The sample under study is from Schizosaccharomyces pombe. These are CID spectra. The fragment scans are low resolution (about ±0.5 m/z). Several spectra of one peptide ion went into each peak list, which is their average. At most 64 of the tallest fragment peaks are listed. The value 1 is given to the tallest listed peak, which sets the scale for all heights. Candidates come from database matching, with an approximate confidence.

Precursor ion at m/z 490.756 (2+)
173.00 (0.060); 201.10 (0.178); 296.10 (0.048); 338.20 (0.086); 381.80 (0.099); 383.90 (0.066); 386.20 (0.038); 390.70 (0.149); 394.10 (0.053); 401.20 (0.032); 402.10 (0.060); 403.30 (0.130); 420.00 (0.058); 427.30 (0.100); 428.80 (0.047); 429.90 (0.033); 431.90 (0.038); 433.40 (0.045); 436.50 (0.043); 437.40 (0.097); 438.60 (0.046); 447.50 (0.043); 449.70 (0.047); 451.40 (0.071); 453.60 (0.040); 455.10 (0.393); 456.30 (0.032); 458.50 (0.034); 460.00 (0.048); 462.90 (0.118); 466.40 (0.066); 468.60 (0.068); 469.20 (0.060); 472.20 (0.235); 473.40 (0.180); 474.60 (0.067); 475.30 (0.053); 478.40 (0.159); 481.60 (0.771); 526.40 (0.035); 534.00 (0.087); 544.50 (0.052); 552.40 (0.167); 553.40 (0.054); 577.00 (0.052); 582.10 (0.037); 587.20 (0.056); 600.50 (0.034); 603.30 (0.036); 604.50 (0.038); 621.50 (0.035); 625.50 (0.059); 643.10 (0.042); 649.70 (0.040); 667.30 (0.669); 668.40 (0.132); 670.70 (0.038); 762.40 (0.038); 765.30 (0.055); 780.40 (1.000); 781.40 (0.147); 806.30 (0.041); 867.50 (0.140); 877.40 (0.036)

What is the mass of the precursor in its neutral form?
First m/z − 1.00728, then × 2: 979.497 Da.

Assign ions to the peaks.
b2+ = 201.10, y2+ = 338.20, y6-H2O++ = 381.80, y6++ = 390.70, y3+ = 437.40, precursor-H2O++ = 481.60, y4+ = 552.40, y4+ M+1 = 553.40, y5+ = 667.30, y5+ M+1 = 668.40, y6-H2O+ = 762.40, y6+ = 780.40, y6+ M+1 = 781.40, y7+ = 867.50

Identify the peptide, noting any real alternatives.
LSIDDVYR
Match probability: 0.99

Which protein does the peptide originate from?
Elongation factor 1 alpha-like protein (hbs1, O74774), residues 407 to 414.

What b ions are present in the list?
b2.